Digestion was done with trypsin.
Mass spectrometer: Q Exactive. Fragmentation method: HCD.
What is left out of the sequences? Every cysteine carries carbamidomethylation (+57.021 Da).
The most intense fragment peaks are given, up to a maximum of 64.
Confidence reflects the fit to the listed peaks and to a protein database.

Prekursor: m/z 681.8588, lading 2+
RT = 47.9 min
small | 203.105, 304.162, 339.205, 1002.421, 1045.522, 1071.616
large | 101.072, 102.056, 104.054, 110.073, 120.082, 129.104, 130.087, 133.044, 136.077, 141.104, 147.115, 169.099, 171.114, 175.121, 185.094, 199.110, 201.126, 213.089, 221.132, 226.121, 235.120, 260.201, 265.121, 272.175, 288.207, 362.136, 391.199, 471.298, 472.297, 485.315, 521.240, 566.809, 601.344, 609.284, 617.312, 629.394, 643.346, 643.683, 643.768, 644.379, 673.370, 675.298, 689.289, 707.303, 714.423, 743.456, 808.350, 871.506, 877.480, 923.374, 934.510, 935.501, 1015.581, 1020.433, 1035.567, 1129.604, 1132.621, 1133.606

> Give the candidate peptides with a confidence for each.
ETPTGYIESLPR 0.99

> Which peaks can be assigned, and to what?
[(102.056, "a1"), (136.077, "Imm-Y"), (175.121, "y1"), (203.105, "a2"), (213.089, "b2-H2O"), (272.175, "y2"), (472.297, "y4"), (566.809, "y10++"), (601.344, "y5"), (714.423, "y6"), (877.480, "y7"), (934.510, "y8"), (1035.567, "y9"), (1132.621, "y10")]

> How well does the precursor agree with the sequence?
Using the theoretical m/z of 681.8486, one obtains an error of +14.9 ppm.

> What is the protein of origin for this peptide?
Nucleosome assembly protein 1-like 1 (NAP1L1, P55209), residues 61 to 72.

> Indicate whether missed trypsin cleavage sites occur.
It has none.